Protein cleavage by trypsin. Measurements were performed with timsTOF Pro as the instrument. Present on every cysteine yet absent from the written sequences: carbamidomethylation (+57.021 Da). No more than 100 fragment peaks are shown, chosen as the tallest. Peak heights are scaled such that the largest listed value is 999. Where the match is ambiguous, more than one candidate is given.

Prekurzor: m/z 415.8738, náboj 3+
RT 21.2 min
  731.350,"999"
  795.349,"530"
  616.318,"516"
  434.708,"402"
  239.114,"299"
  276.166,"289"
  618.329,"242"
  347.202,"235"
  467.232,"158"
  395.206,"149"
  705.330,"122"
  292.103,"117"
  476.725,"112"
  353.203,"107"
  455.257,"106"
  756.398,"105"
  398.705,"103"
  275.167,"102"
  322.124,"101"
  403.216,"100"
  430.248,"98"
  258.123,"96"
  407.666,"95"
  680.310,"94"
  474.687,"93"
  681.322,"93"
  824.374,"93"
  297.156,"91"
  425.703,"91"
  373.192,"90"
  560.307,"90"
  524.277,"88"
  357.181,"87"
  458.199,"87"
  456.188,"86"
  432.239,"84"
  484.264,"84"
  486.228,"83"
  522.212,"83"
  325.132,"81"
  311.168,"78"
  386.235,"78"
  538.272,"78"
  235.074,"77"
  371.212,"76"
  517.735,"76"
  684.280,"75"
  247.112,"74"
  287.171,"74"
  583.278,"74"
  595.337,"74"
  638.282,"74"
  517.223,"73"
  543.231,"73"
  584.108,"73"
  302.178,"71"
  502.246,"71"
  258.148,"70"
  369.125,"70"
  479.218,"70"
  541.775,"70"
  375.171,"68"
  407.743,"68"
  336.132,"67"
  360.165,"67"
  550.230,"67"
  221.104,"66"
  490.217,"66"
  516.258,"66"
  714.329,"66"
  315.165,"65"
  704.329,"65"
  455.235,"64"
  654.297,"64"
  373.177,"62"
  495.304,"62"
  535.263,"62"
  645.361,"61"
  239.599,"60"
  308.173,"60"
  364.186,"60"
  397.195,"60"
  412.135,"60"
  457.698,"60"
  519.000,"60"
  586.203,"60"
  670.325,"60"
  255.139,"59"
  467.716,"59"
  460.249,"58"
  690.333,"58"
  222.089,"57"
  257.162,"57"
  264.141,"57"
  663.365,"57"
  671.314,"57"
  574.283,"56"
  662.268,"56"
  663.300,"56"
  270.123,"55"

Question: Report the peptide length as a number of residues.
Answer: Peptide length = 10 residues.

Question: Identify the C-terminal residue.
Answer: Residue: arginine (R).

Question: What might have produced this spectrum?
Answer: VITHDWM(ox)ATR
Estimated confidence: 0.99

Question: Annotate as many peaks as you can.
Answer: 276.166 (y(2)), 347.202 (y(3)), 680.310 (y(5)), 795.349 (y(6)), 517.223 (y(8)++), 239.114 (y(4)-NH3++), 616.318 (y(5)-CH4SO), 663.300 (y(5)-NH3), 457.698 (y(7)-H2O++), 458.199 (y(7)-NH3++), 476.725 (b(8)-H2O++)

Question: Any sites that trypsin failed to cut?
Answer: Zero missed sites.

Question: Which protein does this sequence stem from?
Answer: Dihydroorotase (CCNA_00392, A0A0H3C5S1), residues 387 to 396.

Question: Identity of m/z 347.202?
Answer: The peak at m/z 347.202 is the ion y(3), which here means the last 3 residues (ATR), charge 1+.